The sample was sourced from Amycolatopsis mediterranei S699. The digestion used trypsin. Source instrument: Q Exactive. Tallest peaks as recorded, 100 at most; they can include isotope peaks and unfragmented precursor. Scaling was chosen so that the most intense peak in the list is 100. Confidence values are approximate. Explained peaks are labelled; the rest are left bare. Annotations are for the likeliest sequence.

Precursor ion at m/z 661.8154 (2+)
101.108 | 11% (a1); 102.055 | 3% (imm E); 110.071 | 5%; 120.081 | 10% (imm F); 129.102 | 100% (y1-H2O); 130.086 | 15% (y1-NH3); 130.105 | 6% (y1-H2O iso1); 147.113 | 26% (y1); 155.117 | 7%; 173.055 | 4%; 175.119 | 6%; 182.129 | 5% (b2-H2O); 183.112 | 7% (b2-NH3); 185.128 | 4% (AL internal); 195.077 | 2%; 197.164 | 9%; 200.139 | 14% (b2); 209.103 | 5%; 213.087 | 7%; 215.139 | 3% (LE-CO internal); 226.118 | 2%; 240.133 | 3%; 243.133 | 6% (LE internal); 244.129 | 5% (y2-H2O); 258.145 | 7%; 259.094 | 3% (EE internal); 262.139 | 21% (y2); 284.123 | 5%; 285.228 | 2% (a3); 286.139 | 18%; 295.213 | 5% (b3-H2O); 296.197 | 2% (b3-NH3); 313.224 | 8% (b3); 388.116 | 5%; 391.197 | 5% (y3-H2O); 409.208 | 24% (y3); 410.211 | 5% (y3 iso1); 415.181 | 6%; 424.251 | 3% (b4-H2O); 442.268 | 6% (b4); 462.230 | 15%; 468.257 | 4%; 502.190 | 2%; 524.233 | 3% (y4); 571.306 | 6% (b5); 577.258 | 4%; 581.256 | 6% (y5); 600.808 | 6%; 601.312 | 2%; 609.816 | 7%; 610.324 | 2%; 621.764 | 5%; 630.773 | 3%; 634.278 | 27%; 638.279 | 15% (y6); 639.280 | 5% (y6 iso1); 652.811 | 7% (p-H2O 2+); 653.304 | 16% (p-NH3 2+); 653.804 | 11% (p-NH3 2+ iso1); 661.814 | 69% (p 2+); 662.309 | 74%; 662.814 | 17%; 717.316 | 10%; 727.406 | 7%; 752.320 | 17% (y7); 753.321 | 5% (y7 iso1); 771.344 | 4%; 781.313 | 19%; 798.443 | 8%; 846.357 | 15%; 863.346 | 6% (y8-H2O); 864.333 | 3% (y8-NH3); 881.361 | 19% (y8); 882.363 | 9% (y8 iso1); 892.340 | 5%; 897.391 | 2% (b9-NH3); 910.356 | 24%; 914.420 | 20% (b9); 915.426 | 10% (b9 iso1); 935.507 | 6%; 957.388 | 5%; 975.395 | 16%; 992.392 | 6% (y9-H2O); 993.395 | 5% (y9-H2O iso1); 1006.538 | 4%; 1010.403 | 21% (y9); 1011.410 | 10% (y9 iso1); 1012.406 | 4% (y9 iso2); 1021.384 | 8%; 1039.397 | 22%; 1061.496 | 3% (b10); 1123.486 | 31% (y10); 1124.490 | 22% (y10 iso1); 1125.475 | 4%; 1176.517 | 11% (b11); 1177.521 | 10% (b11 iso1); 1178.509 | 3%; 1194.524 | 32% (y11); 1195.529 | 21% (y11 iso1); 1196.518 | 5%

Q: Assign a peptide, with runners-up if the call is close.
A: KALEENGGDFDK (near certain)
Likely interfering peptide: DGLEEM[Oxidation]GDAESR, charge 2, m/z 662.77; its peaks: b2 173.055, y1 175.119, b3 286.139, b4 415.181, y4 462.230, y5 577.258, y6 634.278, y7 781.313, y8 910.356, y9 1039.397